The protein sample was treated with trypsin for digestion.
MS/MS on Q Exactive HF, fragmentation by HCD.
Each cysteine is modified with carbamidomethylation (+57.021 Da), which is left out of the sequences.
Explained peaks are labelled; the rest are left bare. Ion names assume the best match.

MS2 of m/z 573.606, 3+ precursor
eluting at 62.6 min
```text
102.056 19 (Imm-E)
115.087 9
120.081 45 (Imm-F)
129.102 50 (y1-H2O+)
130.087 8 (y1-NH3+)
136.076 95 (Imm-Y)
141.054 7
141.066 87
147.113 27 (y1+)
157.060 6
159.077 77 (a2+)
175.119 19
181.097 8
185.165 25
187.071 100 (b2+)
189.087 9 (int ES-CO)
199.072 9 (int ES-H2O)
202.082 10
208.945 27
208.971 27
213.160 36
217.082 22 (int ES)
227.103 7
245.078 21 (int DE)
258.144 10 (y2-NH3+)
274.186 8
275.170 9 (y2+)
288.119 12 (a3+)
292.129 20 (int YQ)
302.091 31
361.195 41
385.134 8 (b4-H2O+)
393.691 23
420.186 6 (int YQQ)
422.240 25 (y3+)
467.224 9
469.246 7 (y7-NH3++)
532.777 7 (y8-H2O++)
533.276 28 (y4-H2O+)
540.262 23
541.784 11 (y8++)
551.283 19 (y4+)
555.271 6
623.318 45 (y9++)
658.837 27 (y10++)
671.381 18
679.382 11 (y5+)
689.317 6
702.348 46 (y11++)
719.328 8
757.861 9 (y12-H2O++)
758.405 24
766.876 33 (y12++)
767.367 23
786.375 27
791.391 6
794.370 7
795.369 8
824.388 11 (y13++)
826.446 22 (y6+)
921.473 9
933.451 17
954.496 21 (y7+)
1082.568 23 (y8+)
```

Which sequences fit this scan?
  ADESAYQQFKEFQK [confident]

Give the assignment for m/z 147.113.
That's y1+ at m/z 147.113, in other words the last residue (K), charge 1+.

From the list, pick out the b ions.
b2.

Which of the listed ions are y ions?
y1, y2, y3, y4, y5, y6, y7, y8, y9, y10, y11, y12 and y13.